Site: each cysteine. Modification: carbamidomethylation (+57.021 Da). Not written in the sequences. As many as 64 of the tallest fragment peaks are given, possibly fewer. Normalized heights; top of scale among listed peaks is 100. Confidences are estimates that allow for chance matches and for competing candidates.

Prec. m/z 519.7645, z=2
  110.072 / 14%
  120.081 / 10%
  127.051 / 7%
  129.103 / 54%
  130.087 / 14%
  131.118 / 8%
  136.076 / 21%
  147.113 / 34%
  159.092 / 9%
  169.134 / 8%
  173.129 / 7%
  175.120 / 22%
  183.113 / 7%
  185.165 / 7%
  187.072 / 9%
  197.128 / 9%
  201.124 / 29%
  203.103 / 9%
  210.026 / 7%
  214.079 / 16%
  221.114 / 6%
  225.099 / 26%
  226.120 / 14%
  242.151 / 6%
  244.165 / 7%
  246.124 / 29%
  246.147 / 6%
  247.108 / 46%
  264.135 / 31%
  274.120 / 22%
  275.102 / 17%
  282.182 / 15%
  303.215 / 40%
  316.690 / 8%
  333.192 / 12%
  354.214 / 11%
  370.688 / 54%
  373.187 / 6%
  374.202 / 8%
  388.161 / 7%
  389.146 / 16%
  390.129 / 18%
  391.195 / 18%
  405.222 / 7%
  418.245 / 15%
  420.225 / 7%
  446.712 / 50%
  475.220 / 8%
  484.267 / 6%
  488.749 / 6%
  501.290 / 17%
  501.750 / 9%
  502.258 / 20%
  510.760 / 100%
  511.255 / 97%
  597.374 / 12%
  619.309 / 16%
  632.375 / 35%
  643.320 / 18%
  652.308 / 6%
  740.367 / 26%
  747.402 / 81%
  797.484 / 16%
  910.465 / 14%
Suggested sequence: QYDITDRK (confident)
Mods: none
Molecular formula: C44H71N13O16
Theoretical neutral mass: 1037.5142 Da
Share of listed intensity explained: 54%
Bond coverage: 6 of 7
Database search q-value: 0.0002
Taxon: Danio rerio
Order not fixed by the main ion series: I4-T5
Peak annotations: 129.103 (y1-H2O), 130.087 (y1-NH3), 136.076 (immonium Y), 147.113 (y1), 264.135 (a2), 274.120 (b2-H2O), 275.102 (b2-NH3), 303.215 (y2), 316.690 (y5²⁺), 373.187 (TDR internal), 374.202 (y6²⁺), 389.146 (b3-H2O), 390.129 (b3-NH3), 418.245 (y3), 446.712 (b7²⁺), 502.258 (y4-NH3), 510.760 (parent-H2O²⁺), 511.255 (parent-NH3²⁺), 632.375 (y5), 747.402 (y6), 910.465 (y7)

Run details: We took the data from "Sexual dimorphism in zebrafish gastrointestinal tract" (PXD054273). Source species: Danio rerio. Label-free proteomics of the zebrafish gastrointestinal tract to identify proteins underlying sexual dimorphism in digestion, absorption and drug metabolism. Recorded for this sample: material: gastrointestinal tract. Digestion enzyme: trypsin. Instrument and fragmentation method: Q Exactive HF, HCD.